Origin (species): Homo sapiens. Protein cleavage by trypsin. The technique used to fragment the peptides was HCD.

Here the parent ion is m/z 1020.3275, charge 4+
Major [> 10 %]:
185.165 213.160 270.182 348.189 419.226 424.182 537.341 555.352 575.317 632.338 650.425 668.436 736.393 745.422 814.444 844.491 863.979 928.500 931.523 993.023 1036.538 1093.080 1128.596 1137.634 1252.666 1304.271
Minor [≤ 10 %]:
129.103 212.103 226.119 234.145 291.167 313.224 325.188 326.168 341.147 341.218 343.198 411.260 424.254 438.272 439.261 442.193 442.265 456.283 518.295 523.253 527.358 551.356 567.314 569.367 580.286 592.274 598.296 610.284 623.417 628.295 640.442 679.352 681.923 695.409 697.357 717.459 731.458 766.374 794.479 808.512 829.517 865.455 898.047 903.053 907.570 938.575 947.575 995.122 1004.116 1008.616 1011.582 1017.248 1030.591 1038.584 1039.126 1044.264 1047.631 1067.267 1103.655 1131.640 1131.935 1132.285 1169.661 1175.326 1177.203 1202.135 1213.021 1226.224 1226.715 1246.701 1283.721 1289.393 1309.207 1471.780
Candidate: VLGATLLPDLIQKVLTFALSEEVRPQDTVSVIGGVAGGSK
Posterior probability: 0.99
Modified residues: none; Formula: C183H309N47O57; Theoretical neutral mass: 4077.2725 Da; Precursor mass error: +2.0 ppm; Matched intensity: 83%; Bond coverage: 30 of 39; Taxon: Homo sapiens; Measured neutral mass: 4077.281 Da
Explained peaks:
mz,ion
129.10,y1-H2O
185.17,a2
213.16,b2
226.12,internal-PQ
234.15,y2
270.18,b3
291.17,y3
313.22,a4
341.15,internal-PQD
341.22,b4
343.20,internal-LGAT
348.19,y4
419.23,y5
424.25,b5-H2O
442.19,internal-PQDT
442.27,b5
518.30,y6
527.36,a6
537.34,b6-H2O
555.35,b6
567.31,internal-PDLIQ
575.32,y7
628.30,internal-PQDTVS
632.34,y8
640.44,a7
650.43,b7-H2O
668.44,b7
679.35,y15-NH3++
681.92,b13++
695.41,internal-PDLIQK
731.46,b14++
736.39,y16++
745.42,y9
814.44,y17++
829.52,b16-H2O++
844.49,y10
863.98,y18++
903.05,b17-H2O++
928.50,y19++
931.52,y11
938.58,b18-H2O++
947.58,b18++
993.02,y20++
995.12,b19-H2O++
1004.12,b19++
1030.59,y12
1036.54,y21++
1039.13,b20-NH3++
1047.63,b20++
1093.08,y22++
1128.60,y23++
1131.64,y13
1137.63,y33+++
1175.33,y34+++
1202.14,y24++
1213.02,y35+++
1226.22,b23++
1226.72,b23++ iso1
1246.70,y36+++
1252.67,y25++
1289.39,y38+++
1304.27,b24++
1309.21,y26++
1471.78,y16